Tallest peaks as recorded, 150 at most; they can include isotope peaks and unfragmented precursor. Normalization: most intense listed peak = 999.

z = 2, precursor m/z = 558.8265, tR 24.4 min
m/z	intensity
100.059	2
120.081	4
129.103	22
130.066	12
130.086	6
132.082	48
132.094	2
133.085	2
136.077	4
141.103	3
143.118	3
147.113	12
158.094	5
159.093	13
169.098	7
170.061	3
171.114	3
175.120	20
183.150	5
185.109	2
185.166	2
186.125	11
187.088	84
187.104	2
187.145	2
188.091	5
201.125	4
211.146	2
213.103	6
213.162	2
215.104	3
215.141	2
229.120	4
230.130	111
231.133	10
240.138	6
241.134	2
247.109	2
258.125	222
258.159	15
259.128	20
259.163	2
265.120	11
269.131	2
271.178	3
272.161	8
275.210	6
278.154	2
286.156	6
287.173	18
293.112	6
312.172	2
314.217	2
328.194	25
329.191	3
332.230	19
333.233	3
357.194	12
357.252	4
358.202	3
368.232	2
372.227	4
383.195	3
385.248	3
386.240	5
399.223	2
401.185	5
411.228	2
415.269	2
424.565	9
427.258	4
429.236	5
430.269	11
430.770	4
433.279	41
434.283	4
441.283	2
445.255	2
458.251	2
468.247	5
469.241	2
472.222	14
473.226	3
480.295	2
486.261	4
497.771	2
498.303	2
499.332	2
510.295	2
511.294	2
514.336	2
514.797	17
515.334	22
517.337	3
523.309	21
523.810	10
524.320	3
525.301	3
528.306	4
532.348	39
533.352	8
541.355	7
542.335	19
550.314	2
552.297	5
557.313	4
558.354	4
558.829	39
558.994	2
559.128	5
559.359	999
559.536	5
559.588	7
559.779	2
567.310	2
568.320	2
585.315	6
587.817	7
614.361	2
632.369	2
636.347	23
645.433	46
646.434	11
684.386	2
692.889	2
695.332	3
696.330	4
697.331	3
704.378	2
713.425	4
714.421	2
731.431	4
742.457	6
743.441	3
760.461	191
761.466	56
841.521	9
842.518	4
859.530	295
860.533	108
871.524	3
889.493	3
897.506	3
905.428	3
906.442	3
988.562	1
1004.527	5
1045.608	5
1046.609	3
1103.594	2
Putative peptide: AWVDIVTGKK [confident, 99%]
Modified residues: none | Monoisotopic mass: 1115.6339 Da | Precursor error: +4.1 ppm | Share of listed intensity explained: 49% | Bond coverage: 9 of 9 | Measured neutral mass: 1115.638 Da | Order not fixed by the main ion series: none
Marked peaks:
129.103: y1-H2O
130.086: y1-NH3
147.113: y1
159.093: imm W
185.166: int IV-CO
186.125: int GK
201.125: int VT
213.162: int IV
215.104: int VD
229.120: int DI
230.130: a2
231.133: a2 iso1
258.125: b2
258.159: int WV-CO
259.128: b2 iso1
259.163: int WV-CO iso1
275.210: y2
286.156: int WV
287.173: int TGK
314.217: y6-H2O²⁺
332.230: y3
333.233: y3 iso1
357.194: b3
386.240: int VTGK
401.185: int WVD
415.269: y4-H2O
427.258: int VDIV
429.236: int DIVT
430.269: y8²⁺
430.770: y8²⁺ iso1
433.279: y4
434.283: y4 iso1
472.222: b4
473.226: b4 iso1
514.336: y5-H2O
514.797: y9-NH3²⁺
523.309: y9²⁺
523.810: y9²⁺ iso1
532.348: y5
533.352: y5 iso1
550.314: prec-NH3²⁺
558.829: prec²⁺
645.433: y6
646.434: y6 iso1
742.457: y7-H2O
743.441: y7-NH3
760.461: y7
761.466: y7 iso1
841.521: y8-H2O
842.518: y8-H2O iso1
859.530: y8
860.533: y8 iso1
1045.608: y9
1046.609: y9 iso1
Another precursor seems to contribute: EYIPAVDKGIQNAMK [z=3] - y2 278.154, y6 704.378, y8 889.493, y9 1004.527, y10 1103.594

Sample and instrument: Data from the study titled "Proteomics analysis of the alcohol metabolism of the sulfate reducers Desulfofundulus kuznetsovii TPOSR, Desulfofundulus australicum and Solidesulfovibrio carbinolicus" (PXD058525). The sample: material: cells; genotype: wild type; treatment: electron donor: ethanol; dose: 20 mM; medium: sulfate basal medium with cobalt and vitamin B12; time: mid-exponential phase. The enzyme used for digestion was trypsin. Instrument: Orbitrap Exploris 480; fragmentation: HCD.